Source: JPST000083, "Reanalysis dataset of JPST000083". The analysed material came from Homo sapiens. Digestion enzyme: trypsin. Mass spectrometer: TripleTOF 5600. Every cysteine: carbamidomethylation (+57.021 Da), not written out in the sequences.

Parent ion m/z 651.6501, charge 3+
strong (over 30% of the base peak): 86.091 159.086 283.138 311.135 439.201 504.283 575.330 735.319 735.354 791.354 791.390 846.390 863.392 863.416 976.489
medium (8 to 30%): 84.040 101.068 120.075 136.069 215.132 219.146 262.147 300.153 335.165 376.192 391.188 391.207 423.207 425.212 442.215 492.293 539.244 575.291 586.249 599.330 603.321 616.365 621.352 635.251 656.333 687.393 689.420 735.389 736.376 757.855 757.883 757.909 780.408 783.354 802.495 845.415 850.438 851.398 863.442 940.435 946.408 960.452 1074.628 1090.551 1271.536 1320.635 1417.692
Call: YFQPPGTWIQCALESR, 99%
Modifications: only the fixed ones; Chemical formula: C89H129N23O25S; Monoisotopic mass: 1951.9251 Da; Error: +1.7 ppm; Matched intensity: 37%; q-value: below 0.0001; Protein: 60S ribosomal export protein NMD3 (NMD3, Q96D46); Protein positions: 61-76; Taxon: Homo sapiens; Neutral mass: 1951.928 Da; Order not fixed by the main ion series: Y1-F2, G6-T7, C11-A12, S15-R16
Fragment matches: 262.147 y2 | 311.135 b2 | 391.188 y3 | 423.207 y7-18^2 | 439.201 b3 | 504.283 y4 | 735.354 y6 | 757.883 y13^2 | 791.390 b7 | 845.415 y7-18 | 846.390 y7-17 | 863.416 y7 | 976.489 y8 | 1090.551 b9 | 1320.635 y11 | 1417.692 y12